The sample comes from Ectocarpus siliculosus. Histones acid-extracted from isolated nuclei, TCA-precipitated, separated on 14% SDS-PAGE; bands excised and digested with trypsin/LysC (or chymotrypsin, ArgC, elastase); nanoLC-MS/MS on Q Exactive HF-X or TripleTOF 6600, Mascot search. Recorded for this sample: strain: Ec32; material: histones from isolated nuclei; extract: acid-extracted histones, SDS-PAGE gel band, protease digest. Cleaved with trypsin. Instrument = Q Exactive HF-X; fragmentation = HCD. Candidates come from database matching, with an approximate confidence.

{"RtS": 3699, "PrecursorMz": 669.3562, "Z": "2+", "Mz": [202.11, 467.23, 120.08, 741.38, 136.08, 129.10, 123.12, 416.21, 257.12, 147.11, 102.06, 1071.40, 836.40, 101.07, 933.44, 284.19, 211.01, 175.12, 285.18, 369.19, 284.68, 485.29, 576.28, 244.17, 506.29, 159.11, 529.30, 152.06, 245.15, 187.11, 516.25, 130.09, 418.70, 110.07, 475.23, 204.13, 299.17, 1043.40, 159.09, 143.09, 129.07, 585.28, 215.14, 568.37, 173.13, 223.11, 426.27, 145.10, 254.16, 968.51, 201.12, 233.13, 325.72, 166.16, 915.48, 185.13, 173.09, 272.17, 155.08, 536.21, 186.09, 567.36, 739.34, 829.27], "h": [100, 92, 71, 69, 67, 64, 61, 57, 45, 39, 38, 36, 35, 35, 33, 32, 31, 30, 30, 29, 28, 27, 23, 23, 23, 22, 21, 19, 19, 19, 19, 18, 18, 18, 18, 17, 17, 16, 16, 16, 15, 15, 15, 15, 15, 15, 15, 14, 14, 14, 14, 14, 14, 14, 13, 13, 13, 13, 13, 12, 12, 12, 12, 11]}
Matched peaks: 147.11 y(1)+ +K, 204.13 y(2)+ +G, 416.21 y(4)+ +PD, 529.30 y(5)+ +L, 741.38 y(7)+ +PD, 968.51 y(9)+ +NI, 129.07 b(2)+ +AG, 257.12 b(3)+ +Q, 129.10 y(1)-H2O+, 130.09 y(1)-NH3+, 187.11 y(2)-NH3+, 467.23 b(5)-NH3+, 101.07 a(2)+, 299.17 int. GQL
Peptide: AGQLNIPDLPDGK - 99%
Formula: C58H96N16O20; Share of listed intensity explained: 30%; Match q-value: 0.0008; Source protein: non-specific serine/threonine protein kinase (Esi_0060_0082, D8LQT3); Neutral mass: 1336.698 Da; Cleavage: one end was not made by the enzyme; Order taken from the database: A1-G2, N5-I6, P7-D8, P10-D11